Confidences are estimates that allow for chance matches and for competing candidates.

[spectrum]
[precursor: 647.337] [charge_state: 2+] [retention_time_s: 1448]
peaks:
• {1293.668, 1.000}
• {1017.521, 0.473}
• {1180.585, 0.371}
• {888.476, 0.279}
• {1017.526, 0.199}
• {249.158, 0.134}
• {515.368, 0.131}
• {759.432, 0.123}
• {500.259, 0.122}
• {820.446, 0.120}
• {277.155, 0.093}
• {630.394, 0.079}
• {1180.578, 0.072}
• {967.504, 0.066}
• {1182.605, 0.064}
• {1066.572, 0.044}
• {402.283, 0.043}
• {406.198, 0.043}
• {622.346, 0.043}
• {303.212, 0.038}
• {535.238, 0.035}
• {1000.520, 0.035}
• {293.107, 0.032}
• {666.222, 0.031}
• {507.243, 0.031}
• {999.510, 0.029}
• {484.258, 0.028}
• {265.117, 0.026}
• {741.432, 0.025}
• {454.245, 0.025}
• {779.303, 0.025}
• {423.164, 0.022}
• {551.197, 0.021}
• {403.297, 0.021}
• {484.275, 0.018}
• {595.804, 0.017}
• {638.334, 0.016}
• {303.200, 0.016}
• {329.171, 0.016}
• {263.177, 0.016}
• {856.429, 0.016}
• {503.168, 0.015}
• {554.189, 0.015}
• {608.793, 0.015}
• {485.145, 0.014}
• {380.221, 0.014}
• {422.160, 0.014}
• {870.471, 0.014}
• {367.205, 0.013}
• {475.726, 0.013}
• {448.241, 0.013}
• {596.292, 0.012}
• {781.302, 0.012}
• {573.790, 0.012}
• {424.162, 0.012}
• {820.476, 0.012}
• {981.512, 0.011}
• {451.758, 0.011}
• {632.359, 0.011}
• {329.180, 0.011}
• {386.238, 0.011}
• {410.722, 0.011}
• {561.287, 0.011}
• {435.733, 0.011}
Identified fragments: p = 1293.67 | y(8) = 1017.52 | y(9) = 1180.59 | y(7) = 888.48 | a(2) = 249.16 | y(4) = 515.37 | y(6) = 759.43 | y(8)-H2O++ = 500.26 | b(2) = 277.16 | y(5) = 630.39 | y(3) = 402.28 | b(3) = 406.20 | y(2) = 303.21 | b(4) = 535.24 | y(8)-H2O isotope = 1000.52 | a(4) = 507.24 | y(8)-H2O = 999.51 | y(6)-H2O = 741.43 | b(6) = 779.30 | internal YEEE = 551.20 | p-H2O++ = 638.33 | y(6)++ = 380.22 | y(7)-H2O = 870.47 | y(7)-H2O++ = 435.73
Best match: IYEEEDLVKR, probability 0.99
Modified residues: none
Molecular formula: C57H92N14O20
Bonds covered: 8 of 9
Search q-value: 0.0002
From protein: Ribonuclease E (rne, A0A0H3CAR6)
Location: 265-274
Taxon: Caulobacter vibrioides
Precursor neutral mass: 1292.659 Da
Cleavage: one end was not made by the enzyme
Order not shown by the fragments: K9-R10

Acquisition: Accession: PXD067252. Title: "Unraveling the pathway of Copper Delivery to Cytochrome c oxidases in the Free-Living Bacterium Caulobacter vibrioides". The sample was prepared from Caulobacter vibrioides NA1000. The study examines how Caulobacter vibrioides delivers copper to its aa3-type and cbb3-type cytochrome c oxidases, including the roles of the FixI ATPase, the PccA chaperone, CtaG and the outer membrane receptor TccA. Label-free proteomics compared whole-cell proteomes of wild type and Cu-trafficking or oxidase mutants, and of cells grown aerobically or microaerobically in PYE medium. Protease: trypsin. The peptides were measured on timsTOF Pro.